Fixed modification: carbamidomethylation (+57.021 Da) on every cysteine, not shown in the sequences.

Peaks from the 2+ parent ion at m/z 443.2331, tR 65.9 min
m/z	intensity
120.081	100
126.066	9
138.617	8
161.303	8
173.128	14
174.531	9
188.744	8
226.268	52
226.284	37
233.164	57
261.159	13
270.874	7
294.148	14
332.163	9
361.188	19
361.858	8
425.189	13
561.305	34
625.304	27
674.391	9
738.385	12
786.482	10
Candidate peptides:
1. FLSLMM[+15.9949]K | high
Calculated monoisotopic mass: 884.4500 Da; Precursor error: +1.9 ppm; Cleavages seen: 4 of 6; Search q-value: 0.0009; Protein: Uncharacterized protein (CHLRE_05g234637v5, A8JE07); Residues: 37-43; Protein's organism: Chlamydomonas reinhardtii; Precursor neutral mass: 884.452 Da; Stretches of unproven order: S3-L4, M6-K7
Matched peaks:
* 120.081 = Imm-F
* 233.164 = a2
* 561.305 = y5-CH4SO
* 625.304 = y5
* 361.188 = y6-NH3²⁺
* 294.148 = y2
* 425.189 = y3
* 261.159 = b2
* 738.385 = y6
* 332.163 = int(SLM)
* 674.391 = y6-CH4SO

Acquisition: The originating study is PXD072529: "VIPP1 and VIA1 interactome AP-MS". Species listed for the study: Synechocystis sp. PCC 6803 and Chlamydomonas reinhardtii. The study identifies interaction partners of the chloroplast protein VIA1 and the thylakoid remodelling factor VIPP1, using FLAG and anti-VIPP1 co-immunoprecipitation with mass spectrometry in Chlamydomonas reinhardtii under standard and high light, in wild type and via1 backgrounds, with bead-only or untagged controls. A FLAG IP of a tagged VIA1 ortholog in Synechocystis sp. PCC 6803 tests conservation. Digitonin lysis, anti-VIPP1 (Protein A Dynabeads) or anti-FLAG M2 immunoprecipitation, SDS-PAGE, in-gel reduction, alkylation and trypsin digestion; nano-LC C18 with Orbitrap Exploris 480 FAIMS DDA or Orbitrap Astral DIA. Cleaved with trypsin. Frag. method: HCD.